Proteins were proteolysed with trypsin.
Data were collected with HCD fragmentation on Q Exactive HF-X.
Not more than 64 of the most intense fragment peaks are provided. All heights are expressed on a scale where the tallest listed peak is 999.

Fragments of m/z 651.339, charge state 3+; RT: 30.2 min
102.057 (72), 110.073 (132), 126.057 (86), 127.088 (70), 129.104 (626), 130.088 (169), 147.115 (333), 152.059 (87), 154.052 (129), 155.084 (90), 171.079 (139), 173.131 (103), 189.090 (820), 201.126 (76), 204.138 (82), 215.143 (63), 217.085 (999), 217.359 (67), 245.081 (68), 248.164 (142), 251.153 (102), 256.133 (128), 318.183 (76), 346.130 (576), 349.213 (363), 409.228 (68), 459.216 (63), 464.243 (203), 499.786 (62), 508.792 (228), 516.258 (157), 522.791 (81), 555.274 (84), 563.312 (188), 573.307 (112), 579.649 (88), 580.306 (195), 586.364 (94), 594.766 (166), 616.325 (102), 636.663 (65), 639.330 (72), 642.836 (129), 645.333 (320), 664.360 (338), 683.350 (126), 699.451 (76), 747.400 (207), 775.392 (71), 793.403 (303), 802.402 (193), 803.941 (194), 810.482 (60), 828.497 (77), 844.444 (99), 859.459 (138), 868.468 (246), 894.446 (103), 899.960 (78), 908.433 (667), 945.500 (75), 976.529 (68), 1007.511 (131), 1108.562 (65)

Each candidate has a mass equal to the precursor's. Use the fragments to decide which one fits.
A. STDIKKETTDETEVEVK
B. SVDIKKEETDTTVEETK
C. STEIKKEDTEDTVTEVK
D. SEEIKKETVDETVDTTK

D

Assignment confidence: high, 99%
Fragment ions: immonium E 102.06; y1-H2O 129.10; y1-NH3 130.09; y1 147.12; TV-CO internal 173.13; a2 189.09; TV internal 201.13; b2 217.09; DE internal 245.08; y2 248.16; b3 346.13; y3 349.21; b4 459.22; y4 464.24; b9++ 522.79; y5 563.31; b10++ 580.31; p-H2O+++ 645.33; y6 664.36; y12++ 683.35; y13++ 747.40; y7-H2O 775.39; y7 793.40; b14++ 802.40; y14++ 803.94; b7 844.44; y15-H2O++ 859.46; y15++ 868.47; b16-H2O++ 894.45; y8 908.43; b8 945.50; y9 1007.51; y10 1108.56